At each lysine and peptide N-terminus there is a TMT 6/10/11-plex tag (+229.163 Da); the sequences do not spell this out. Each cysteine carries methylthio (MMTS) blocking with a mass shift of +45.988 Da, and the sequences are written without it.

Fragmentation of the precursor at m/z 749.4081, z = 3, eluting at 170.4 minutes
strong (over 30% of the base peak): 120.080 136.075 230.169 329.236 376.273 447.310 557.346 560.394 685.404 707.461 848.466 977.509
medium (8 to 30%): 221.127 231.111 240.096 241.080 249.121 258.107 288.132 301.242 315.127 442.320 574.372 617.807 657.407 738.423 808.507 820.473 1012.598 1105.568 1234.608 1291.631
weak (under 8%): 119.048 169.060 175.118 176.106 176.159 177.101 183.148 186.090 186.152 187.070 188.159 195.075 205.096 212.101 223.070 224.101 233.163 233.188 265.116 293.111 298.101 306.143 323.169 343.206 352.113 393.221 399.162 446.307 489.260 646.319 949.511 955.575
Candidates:
  VLDQYEQEGFTFLAK - 99%
PTMs: only the fixed ones
Monoisotopic mass: 2245.2036 Da
Mass error: -0.5 ppm
Share of listed intensity explained: 86%
Bonds covered: 14 of 14
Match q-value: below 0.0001
From protein: Ubiquitin-like modifier-activating enzyme ATG7 (Atg7, Q641Y5)
Residues: 648-662
Species: Rattus norvegicus
Measured neutral mass: 2245.202 Da
Peak assignments: 120.080 (imm(F)) | 136.075 (imm(Y)) | 169.060 (int. EG-H2O) | 177.101 (int. GF-CO) | 187.070 (int. EG) | 205.096 (int. GF) | 221.127 (int. FT-CO) | 230.169 (intact tag) | 231.111 (int. FT-H2O) | 240.096 (int. EQ-H2O) | 249.121 (int. FT) | 258.107 (int. EQ) | 265.116 (int. YE-CO) | 288.132 (int. GFT-H2O) | 293.111 (int. YE) | 301.242 (a1) | 306.143 (int. GFT) | 315.127 (int. QEG) | 329.236 (b1) | 376.273 (y1) | 442.320 (b2) | 447.310 (y2) | 557.346 (b3) | 560.394 (y3) | 657.407 (a4) | 685.404 (b4) | 707.461 (y4) | 808.507 (y5) | 820.473 (a5) | 848.466 (b5) | 949.511 (a6) | 955.575 (y6) | 977.509 (b6) | 1012.598 (y7) | 1105.568 (b7) | 1234.608 (b8) | 1291.631 (b9)

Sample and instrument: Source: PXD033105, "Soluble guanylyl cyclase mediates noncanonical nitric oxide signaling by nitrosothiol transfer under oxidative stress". The study covers Mus musculus and Rattus norvegicus. Digestion enzyme: trypsin. Spectra were acquired on Q Exactive HF.